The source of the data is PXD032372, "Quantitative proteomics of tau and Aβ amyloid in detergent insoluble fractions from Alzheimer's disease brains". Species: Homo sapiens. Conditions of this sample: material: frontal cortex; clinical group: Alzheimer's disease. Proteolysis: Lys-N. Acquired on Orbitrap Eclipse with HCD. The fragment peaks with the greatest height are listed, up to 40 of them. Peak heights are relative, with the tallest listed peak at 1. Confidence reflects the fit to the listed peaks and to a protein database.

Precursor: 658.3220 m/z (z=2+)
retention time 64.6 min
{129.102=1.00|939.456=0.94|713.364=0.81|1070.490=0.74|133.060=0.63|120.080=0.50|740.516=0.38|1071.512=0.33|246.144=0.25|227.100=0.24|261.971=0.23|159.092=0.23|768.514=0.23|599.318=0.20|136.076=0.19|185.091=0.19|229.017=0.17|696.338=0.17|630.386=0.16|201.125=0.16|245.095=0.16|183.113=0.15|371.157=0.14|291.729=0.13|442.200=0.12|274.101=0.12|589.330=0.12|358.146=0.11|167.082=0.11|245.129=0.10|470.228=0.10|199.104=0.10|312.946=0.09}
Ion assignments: y1 +N = 133.06; y2 +L = 246.14; b5 = 599.32; b6 +N = 713.36; b8 +PE = 939.46; b8²⁺ = 470.23; b9 +M = 1070.49; b6-NH3 = 696.34; int. PE = 227.10; int. ML = 245.13
Sequence: KPMEINPEMLN 99%
PTMs: none | Formula: C56H94N14O18S2 | Calculated monoisotopic mass: 1314.6312 Da | Error: -1.3 ppm | Intensity explained: 45% | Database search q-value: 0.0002 | Protein: Ubiquitin carboxyl-terminal hydrolase isozyme L1 (UCHL1, P09936) | Organism: Homo sapiens | Residues whose order the peaks leave open: K1-I5, P7-E8